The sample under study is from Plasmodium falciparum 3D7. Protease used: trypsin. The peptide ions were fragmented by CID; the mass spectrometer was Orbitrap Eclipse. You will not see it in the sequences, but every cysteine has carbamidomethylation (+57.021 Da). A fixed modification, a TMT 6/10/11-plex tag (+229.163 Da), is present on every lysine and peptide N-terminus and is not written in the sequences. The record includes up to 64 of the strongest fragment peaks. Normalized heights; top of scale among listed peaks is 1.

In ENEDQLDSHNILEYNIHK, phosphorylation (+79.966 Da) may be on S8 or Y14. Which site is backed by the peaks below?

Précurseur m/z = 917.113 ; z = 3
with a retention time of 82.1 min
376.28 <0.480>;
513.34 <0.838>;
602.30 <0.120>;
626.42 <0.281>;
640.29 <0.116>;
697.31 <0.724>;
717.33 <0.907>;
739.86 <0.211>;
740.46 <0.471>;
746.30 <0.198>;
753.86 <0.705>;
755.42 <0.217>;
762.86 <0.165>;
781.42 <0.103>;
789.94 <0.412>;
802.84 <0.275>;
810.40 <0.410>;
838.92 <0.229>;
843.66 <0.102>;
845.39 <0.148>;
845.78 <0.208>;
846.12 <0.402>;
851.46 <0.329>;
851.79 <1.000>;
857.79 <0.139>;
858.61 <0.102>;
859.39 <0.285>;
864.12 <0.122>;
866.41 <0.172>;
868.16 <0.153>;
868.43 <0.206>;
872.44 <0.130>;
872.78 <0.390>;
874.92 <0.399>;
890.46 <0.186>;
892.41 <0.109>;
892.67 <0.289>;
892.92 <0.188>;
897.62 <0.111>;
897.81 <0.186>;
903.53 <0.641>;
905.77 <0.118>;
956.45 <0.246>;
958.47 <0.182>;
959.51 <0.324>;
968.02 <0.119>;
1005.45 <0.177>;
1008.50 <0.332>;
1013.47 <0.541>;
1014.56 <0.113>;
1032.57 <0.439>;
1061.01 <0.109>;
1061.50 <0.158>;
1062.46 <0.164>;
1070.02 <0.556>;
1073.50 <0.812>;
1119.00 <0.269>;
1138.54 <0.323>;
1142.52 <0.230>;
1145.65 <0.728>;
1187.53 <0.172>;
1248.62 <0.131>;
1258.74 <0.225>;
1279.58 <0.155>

Placement on S8 fits y5 at 903.53, y6 at 1032.57 and y7 at 1145.65; placement on Y14 does not. The modified residue is S8: ENEDQLDS[+79.9663]HNILEYNIHK.

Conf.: 99%
Assigned peaks: 376.28 [y1] | 513.34 [y2] | 626.42 [y3] | 740.46 [y4] | 903.53 [y5] | 1032.57 [y6] | 1145.65 [y7] | 1258.74 [y8] | 755.42 [y10 2+] | 838.92 [y11 2+] | 602.30 [b3] | 717.33 [b4] | 845.39 [b5] | 958.47 [b6] | 1073.50 [b7] | 746.30 [b10 2+] | 802.84 [b11 2+] | 859.39 [b12 2+] | 1005.45 [b14 2+] | 1062.46 [b15 2+] | 1119.00 [b16 2+] | 1187.53 [b17 2+] | 1014.56 [y6-H2O] | 789.94 [y11-H3PO4 2+] | 968.02 [y14-H3PO4 2+] | 1008.50 [y14-NH3 2+] | 1142.52 [b8-H3PO4] | 1279.58 [b9-H3PO4] | 640.29 [b9-H3PO4 2+] | 697.31 [b10-H3PO4 2+] | 753.86 [b11-H3PO4 2+] | 810.40 [b12-H3PO4 2+] | 874.92 [b13-H3PO4 2+] | 956.45 [b14-H3PO4 2+] | 1013.47 [b15-H3PO4 2+] | 1070.02 [b16-H3PO4 2+] | 1138.54 [b17-H3PO4 2+]